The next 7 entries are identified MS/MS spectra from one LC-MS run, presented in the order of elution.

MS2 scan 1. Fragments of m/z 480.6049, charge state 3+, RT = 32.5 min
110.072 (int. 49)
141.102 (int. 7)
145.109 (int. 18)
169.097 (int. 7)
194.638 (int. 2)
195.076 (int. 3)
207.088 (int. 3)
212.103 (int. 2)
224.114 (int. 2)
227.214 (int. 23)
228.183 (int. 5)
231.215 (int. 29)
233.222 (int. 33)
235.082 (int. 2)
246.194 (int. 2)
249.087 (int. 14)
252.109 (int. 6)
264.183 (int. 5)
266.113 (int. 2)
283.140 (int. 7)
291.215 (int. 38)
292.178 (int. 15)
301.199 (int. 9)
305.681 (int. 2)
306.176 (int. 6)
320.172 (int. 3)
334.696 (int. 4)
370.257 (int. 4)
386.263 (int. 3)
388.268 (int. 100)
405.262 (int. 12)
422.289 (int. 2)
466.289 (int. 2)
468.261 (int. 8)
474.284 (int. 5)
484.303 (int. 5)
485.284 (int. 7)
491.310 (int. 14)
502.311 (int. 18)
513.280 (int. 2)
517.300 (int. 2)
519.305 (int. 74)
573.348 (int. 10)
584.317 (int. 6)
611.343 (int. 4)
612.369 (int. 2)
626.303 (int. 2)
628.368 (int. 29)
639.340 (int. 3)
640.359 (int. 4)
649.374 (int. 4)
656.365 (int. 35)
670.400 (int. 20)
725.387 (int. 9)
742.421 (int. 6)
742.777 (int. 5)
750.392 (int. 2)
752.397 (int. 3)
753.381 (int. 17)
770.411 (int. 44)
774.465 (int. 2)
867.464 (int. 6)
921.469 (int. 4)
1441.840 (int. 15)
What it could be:
1) [iTRAQ4plex]-FLNHNPANPK[iTRAQ4plex] - very strong, 99%
Fragment assignments: 388.268 -> y2+, 519.305 -> b3+, 110.072 -> Imm-H, 770.411 -> b5+, 291.215 -> y1+, 656.365 -> b4+, 628.368 -> a4+, 670.400 -> y5+, 145.109 -> tag ion, 502.311 -> y3+, 753.381 -> b5-NH3+, 292.178 -> b1+, 491.310 -> a3+, 405.262 -> b2+, 573.348 -> y4+, 283.140 -> int NPA, 485.284 -> y3-NH3+, 169.097 -> int PA, 141.102 -> int PA-CO, 252.109 -> int NH, 867.464 -> b6+, 484.303 -> y3-H2O+, 264.183 -> a1+, 370.257 -> y2-H2O+, 921.469 -> b7-NH3+, 320.172 -> b4-NH3++, 752.397 -> b5-H2O+, 639.340 -> b4-NH3+, 194.638 -> y2++, 212.103 -> int NP, 224.114 -> int NH-CO

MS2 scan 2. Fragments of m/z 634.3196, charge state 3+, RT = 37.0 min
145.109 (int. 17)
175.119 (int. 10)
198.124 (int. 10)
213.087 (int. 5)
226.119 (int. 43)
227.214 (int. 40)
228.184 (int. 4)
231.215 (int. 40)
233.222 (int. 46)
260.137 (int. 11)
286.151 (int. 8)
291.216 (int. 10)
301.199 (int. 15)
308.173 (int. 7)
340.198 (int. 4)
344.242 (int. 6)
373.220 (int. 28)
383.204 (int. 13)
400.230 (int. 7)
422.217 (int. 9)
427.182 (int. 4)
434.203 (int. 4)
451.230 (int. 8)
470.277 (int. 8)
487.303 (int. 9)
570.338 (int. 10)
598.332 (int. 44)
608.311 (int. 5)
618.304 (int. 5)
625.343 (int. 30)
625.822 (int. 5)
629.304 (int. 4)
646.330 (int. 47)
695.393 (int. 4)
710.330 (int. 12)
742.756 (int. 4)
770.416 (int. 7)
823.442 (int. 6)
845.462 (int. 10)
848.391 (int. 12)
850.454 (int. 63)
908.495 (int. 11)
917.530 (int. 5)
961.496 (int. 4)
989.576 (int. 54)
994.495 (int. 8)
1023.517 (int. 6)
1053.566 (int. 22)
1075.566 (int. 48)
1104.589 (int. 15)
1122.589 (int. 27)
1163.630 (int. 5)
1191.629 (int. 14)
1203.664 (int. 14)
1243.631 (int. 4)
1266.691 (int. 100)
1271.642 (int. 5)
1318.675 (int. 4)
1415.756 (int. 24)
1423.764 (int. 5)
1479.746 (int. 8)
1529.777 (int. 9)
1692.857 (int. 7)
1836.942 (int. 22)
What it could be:
1) [iTRAQ4plex]-YNPDVDAK[iTRAQ4plex]PYM[Oxidation]QR - strong, 90%
Fragment assignments: 646.330 -> y5-CH4SO+, 1053.566 -> y7+, 145.109 -> tag ion, 1104.589 -> y8-CH4SO+, 1191.629 -> b8+, 1203.664 -> y9-CH4SO+, 710.330 -> y5+, 848.391 -> b6+, 175.119 -> y1+, 422.217 -> b2+, 1529.777 -> y12-CH4SO+, 1479.746 -> y11+, 286.151 -> y2-NH3+, 308.173 -> b1+, 1163.630 -> a8+, 1271.642 -> b9-NH3+, 625.822 -> y9-NH3++
Probably mixed in: [iTRAQ4plex]-DLPQPQPQPQPQPQR, charge 3, m/z 633.34; its peaks: 373.220 -> b2+, 400.230 -> y3+, 470.277 -> b3+, 598.332 -> b4+, 625.343 -> y5+, 823.442 -> b6+, 850.454 -> y7+, 1075.566 -> y9+

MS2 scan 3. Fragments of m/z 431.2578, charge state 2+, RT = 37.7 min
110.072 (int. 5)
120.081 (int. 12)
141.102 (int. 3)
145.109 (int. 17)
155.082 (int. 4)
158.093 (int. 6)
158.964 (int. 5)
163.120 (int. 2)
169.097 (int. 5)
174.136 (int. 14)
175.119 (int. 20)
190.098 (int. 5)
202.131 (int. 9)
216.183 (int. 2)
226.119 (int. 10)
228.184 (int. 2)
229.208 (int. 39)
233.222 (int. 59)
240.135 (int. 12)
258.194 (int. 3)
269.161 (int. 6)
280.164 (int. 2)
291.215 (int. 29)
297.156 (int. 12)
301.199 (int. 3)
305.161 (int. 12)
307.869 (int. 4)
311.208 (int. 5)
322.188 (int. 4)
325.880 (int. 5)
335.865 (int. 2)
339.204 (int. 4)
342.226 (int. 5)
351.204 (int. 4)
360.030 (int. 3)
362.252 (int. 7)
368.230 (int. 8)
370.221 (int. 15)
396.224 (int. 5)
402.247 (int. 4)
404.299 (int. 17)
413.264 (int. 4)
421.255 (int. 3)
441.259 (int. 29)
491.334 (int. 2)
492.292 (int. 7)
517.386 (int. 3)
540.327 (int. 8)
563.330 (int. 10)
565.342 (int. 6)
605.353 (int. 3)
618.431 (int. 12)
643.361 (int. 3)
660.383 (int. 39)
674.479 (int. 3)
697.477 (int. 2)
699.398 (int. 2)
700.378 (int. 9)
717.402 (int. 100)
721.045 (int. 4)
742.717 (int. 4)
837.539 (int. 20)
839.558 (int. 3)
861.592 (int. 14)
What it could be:
1) [iTRAQ4plex]-GPAAVFR - very strong, 99%
Fragment assignments: 660.383 -> y6+, 441.259 -> b4+, 175.119 -> y1+, 145.109 -> tag ion, 370.221 -> b3+, 174.136 -> a1+, 120.081 -> Imm-F, 305.161 -> y2-NH3+, 240.135 -> int PAA, 563.330 -> y5+, 202.131 -> b1+, 540.327 -> b5+, 492.292 -> y4+, 158.093 -> y1-NH3+, 342.226 -> a3+, 413.264 -> a4+, 322.188 -> y2+, 339.204 -> int PAAV, 421.255 -> y3+, 643.361 -> y6-NH3+

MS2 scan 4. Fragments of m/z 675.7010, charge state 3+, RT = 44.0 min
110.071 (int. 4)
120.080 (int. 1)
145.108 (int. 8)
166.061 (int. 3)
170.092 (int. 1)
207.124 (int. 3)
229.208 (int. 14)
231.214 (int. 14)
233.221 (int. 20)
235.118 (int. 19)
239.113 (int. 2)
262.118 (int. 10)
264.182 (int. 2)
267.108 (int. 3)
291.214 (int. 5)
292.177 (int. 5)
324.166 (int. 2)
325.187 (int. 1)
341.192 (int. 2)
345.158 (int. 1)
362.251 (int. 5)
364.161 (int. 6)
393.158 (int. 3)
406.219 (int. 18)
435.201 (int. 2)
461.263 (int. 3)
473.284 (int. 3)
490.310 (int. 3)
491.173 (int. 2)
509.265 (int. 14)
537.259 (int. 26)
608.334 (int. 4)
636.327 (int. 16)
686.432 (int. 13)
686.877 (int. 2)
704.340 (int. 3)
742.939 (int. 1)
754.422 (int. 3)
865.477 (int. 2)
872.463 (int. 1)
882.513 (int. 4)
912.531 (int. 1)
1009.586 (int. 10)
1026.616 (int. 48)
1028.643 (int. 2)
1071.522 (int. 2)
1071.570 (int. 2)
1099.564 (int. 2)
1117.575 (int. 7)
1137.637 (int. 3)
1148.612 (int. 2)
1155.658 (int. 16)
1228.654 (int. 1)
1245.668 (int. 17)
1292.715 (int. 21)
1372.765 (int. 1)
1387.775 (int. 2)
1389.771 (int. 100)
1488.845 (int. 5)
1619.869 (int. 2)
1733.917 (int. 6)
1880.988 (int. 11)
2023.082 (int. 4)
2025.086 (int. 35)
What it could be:
1) [iTRAQ4plex]-FNMVPHEPSRPVQAK[iTRAQ4plex] - very strong, 99%
Fragment assignments: 1389.771 -> y11+, 1026.616 -> y8+, 2025.086 -> precursor+, 537.259 -> b3+, 1292.715 -> y10+, 235.118 -> int PH, 406.219 -> b2+, 636.327 -> b4+, 1155.658 -> y9+, 509.265 -> a3+, 686.432 -> y5+, 1009.586 -> y8-NH3+, 145.108 -> tag ion, 364.161 -> int PHE, 1733.917 -> y14+, 291.214 -> y1+, 362.251 -> y2+, 1488.845 -> y12+, 292.177 -> b1+, 608.334 -> a4+, 110.071 -> Imm-H, 473.284 -> y3-NH3+, 1137.637 -> y9-H2O+, 267.108 -> int HE, 207.124 -> int PH-CO, 490.310 -> y3+, 704.340 -> int PHEPSR, 264.182 -> a1+, 341.192 -> int PSR, 686.877 -> y11-NH3++, 1619.869 -> y13+, 239.113 -> int HE-CO, 120.080 -> Imm-F, 912.531 -> y7-NH3+, 325.187 -> int PVQ, 345.158 -> int NMV

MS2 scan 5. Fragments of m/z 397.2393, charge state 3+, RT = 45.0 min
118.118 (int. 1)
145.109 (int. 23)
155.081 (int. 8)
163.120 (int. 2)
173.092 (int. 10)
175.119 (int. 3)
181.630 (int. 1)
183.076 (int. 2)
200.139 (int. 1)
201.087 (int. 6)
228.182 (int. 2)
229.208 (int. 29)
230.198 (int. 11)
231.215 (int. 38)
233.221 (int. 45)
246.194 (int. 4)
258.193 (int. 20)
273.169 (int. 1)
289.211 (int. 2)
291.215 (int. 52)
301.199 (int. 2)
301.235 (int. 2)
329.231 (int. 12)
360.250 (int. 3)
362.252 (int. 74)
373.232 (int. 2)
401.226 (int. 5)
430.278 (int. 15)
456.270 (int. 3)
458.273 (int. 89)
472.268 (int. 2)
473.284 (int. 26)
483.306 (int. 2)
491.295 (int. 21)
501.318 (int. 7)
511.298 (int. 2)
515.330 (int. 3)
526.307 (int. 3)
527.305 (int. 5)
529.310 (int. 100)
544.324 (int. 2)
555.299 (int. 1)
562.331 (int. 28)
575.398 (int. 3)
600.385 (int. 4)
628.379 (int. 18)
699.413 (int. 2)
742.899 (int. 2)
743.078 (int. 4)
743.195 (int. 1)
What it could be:
1) [iTRAQ4plex]-LAEAVAEAK[iTRAQ4plex] - very strong, 99%
Fragment assignments: 529.310 -> b4+, 458.273 -> b3+, 362.252 -> y2+, 291.215 -> y1+, 562.331 -> y4+, 473.284 -> y3-H2O+, 145.109 -> tag ion, 491.295 -> y3+, 258.193 -> b1+, 628.379 -> b5+, 430.278 -> a3+, 329.231 -> b2+, 230.198 -> a1+, 173.092 -> int AE-CO, 501.318 -> a4+, 201.087 -> int AE, 600.385 -> a5+, 301.235 -> a2+, 544.324 -> y4-H2O+, 699.413 -> b6+, 183.076 -> int AE-H2O, 511.298 -> b4-H2O+, 181.630 -> y2++

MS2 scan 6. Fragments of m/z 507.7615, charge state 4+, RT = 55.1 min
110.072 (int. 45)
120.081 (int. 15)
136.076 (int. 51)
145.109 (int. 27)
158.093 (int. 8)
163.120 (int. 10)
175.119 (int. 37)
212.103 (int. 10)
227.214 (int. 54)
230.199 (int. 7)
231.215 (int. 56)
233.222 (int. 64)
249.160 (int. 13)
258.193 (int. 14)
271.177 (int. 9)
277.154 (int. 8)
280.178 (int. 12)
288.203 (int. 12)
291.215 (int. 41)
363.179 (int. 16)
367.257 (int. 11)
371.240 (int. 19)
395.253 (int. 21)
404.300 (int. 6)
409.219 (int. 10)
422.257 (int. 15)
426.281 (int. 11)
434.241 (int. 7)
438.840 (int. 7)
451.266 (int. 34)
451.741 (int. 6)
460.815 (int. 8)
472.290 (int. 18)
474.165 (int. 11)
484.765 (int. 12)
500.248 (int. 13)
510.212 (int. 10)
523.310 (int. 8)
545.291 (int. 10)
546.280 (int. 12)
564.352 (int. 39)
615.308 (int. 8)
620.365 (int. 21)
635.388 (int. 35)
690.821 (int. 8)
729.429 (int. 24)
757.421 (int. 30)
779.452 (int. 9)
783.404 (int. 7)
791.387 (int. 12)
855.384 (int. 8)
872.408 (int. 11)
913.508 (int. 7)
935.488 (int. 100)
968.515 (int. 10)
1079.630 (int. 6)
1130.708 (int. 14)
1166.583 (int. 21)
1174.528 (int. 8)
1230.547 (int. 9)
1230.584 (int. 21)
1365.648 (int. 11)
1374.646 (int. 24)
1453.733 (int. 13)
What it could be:
1) [iTRAQ4plex]-LHPQHPNM[Oxidation]DYALYLR - very strong, 99%
Fragment assignments: 136.076 -> Imm-Y, 110.072 -> Imm-H, 564.352 -> y4+, 175.119 -> y1+, 635.388 -> y5+, 451.266 -> y3+, 757.421 -> b5+, 145.109 -> tag ion, 729.429 -> a5+, 395.253 -> b2+, 1166.583 -> b9-CH4SO+, 1230.584 -> b9+, 620.365 -> b4+, 363.179 -> int HPQ, 258.193 -> b1+, 484.765 -> b7++, 288.203 -> y2+, 367.257 -> a2+, 474.165 -> int PNM[Oxidation]D, 968.515 -> b7+, 271.177 -> y2-NH3+, 158.093 -> y1-NH3+, 230.199 -> a1+, 434.241 -> y3-NH3+

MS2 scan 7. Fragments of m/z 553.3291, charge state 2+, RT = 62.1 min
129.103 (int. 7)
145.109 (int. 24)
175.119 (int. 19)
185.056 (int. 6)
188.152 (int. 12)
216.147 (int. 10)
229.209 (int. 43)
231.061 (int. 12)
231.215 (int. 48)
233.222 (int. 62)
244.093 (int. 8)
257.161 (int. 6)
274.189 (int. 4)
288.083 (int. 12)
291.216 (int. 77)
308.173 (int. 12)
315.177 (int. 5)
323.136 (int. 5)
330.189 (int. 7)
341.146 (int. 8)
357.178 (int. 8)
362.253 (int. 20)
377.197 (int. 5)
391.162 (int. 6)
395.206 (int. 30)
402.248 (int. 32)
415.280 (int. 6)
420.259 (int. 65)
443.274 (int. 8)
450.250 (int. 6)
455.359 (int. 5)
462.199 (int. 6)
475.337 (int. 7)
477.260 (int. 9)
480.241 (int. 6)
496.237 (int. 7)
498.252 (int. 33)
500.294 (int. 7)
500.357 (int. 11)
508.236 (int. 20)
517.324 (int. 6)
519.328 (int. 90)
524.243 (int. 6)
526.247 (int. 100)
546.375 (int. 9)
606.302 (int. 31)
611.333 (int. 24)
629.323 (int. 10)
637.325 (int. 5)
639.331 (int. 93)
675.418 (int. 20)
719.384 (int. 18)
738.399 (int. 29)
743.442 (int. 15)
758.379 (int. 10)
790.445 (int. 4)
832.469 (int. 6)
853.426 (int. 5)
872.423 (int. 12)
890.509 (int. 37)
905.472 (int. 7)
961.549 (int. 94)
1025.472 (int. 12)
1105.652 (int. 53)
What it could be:
1) [iTRAQ4plex]-AFNELLVR - strong, 90%
Fragment assignments: 1105.652 -> precursor+, 890.509 -> y7+, 606.302 -> b4+, 145.109 -> tag ion, 175.119 -> y1+, 719.384 -> b5+, 743.442 -> y6+, 188.152 -> a1+, 500.357 -> y4+, 216.147 -> b1+, 477.260 -> b3+, 832.469 -> b6+, 257.161 -> y2-NH3+, 274.189 -> y2+
Probably mixed in: [iTRAQ4plex]-ANLGEENLEALAK[iTRAQ4plex], charge 3, m/z 553.98; its peaks: 291.216 -> y1+, 330.189 -> b2+, 362.253 -> y2+, 443.274 -> b3+, 475.337 -> y3+, 500.294 -> b4+, 546.375 -> y4+, 675.418 -> y5+, 758.379 -> b6+, 872.423 -> b7+

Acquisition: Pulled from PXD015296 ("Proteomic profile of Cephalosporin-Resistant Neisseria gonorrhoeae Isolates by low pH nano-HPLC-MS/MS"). The sample derives from Neisseria gonorrhoeae. Proteolysis was carried out with trypsin. The instrument was Q Exactive.